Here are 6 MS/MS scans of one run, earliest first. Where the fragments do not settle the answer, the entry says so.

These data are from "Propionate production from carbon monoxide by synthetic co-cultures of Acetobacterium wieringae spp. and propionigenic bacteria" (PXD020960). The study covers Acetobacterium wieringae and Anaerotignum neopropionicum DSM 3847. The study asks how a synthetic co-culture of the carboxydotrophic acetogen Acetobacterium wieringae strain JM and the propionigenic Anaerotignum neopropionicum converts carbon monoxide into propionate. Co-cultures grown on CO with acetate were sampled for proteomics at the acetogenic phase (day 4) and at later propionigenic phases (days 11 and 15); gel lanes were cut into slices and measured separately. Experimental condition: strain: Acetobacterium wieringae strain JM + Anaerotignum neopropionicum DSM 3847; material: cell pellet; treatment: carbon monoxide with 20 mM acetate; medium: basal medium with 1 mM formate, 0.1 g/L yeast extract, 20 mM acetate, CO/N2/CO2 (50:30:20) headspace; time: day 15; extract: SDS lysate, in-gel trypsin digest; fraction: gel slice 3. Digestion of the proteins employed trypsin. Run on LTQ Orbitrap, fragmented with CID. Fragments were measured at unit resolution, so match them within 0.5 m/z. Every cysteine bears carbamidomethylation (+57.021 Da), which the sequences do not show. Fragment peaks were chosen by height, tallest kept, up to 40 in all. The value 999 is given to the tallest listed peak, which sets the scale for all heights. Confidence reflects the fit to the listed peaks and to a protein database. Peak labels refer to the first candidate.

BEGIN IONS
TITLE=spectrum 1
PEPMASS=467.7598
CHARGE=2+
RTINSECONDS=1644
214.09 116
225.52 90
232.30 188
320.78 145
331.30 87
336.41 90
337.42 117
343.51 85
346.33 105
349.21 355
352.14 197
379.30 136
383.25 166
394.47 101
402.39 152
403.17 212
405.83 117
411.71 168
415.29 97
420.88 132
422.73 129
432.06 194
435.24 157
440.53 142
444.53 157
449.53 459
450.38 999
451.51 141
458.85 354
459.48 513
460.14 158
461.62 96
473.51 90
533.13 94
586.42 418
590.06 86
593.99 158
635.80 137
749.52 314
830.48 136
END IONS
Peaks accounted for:
- 232.30: y2
- 402.39: y4
- 586.42: y6
- 749.52: y7
- 349.21: b3
- 331.30: b3-H2O
- 458.85: precursor-H2O++
Putative peptide: NAYLAGLGR
ID confidence: fairly high
Matched intensity: 24%

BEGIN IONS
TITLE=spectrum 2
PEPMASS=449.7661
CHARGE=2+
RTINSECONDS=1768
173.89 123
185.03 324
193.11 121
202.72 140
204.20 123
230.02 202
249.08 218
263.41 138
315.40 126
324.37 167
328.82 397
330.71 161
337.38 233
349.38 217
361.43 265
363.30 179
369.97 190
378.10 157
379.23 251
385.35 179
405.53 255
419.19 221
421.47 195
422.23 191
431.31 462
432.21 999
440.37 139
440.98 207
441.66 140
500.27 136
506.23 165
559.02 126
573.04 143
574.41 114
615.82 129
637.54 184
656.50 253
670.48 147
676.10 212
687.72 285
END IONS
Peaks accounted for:
- 500.27: y4
- 656.50: y5
- 328.82: y5++
- 440.98: precursor-H2O++
Putative peptide: KNRPLDR
ID confidence: low

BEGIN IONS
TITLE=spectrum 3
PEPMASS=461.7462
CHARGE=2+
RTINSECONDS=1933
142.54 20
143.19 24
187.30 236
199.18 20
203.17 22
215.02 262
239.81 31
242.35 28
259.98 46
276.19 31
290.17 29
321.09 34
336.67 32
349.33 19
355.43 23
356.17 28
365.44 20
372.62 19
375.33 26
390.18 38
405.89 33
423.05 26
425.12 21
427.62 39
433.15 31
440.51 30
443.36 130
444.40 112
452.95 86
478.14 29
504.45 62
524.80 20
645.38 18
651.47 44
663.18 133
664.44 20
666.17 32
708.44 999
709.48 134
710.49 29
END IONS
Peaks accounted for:
- 375.33: y3
- 708.44: y6
- 215.02: b2
- 663.18: b6
- 187.30: a2
- 452.95: precursor-H2O++
- 709.48: y6 isotope
Putative peptide: TLGFEDLK
ID confidence: medium

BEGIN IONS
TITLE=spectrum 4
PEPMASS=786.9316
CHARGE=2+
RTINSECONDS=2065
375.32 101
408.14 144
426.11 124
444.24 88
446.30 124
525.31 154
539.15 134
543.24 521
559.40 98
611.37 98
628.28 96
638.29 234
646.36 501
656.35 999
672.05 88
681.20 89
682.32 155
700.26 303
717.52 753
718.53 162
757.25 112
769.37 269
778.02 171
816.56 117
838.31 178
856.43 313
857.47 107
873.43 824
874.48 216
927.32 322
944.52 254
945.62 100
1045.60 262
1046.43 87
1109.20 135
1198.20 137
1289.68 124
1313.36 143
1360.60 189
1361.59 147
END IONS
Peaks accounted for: nothing assigned
Putative peptide: unknown

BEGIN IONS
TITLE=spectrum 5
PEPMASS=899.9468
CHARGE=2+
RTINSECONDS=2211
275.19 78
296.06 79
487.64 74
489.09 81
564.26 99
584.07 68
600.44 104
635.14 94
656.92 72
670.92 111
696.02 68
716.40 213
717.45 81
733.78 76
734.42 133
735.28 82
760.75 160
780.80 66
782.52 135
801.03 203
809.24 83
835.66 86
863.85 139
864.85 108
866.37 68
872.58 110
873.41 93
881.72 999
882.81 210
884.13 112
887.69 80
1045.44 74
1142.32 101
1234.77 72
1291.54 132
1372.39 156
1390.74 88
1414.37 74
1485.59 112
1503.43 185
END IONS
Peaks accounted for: nothing assigned
Putative peptide: unidentified

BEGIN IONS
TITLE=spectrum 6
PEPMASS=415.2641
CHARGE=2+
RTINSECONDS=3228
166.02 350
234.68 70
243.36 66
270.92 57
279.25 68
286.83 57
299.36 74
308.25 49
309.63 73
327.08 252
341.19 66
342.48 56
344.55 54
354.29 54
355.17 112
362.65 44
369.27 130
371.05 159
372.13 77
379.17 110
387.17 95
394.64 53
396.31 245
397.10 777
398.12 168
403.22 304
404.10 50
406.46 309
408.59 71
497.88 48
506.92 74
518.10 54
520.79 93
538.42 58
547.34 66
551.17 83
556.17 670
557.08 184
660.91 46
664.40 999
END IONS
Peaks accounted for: nothing assigned
Putative peptide: no reliable match